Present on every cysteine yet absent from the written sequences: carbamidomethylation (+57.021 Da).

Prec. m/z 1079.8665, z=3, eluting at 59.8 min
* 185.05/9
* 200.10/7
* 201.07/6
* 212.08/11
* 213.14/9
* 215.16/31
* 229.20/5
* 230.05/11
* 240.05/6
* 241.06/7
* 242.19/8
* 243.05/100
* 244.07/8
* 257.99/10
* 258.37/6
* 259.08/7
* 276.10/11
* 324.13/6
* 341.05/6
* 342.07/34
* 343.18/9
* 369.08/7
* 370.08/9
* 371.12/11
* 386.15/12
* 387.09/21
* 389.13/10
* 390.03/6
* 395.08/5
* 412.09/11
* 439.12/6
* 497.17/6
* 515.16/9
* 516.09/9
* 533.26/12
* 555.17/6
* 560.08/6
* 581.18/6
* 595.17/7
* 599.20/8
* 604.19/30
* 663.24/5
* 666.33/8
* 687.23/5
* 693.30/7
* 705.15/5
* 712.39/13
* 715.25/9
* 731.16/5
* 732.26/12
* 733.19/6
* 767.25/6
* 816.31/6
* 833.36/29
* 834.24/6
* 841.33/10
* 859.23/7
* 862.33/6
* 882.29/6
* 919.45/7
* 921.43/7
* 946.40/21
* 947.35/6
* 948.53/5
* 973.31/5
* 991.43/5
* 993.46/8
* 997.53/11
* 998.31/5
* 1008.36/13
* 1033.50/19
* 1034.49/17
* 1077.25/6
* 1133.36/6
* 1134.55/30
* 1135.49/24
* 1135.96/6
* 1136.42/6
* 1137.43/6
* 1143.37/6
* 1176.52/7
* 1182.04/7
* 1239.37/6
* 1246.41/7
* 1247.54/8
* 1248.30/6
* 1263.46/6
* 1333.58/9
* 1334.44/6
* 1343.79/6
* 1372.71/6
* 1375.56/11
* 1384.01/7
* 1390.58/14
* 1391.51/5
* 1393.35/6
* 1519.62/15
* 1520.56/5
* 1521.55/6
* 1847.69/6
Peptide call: LEVLQEQLQTAHEAQEGAQTSLTQAQEEK (confidence 99%)
Mods: none
Elemental formula: C135H221N39O53
Mass error: -0.6 ppm
Intensity explained: 48%
Backbone bonds with an ion: 13 of 28
Order taken from the database: L1-E2, L4-E6, Q7-E16, A18-Q19, Q26-E27, E28-K29
Fragment ions:
b2: 243.05
b3: 342.07
a2: 215.16
y5: 604.19
y10: 1134.55
y7: 833.36
y10 isotope: 1135.49
y3-H2O: 387.09
y8: 946.40
y9: 1033.50
y14 or b13: 1519.62
y13: 1390.58
b6: 712.39
y4: 533.26
y6: 732.26
y2: 276.10
y12: 1333.58
y6-NH3: 715.25
y4-H2O: 515.16
y6 isotope: 733.19
b21-H2O^2+: 1137.43
y7 isotope: 834.24
y7-NH3: 816.31
y23^2+: 1263.46
y12 isotope: 1334.44
y8 isotope: 947.35
b3-H2O: 324.13
y13 isotope: 1391.51

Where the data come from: Digestion enzyme: trypsin. How were the ions fragmented? By HCD. Fragments were measured at unit resolution, so match them within 0.5 m/z.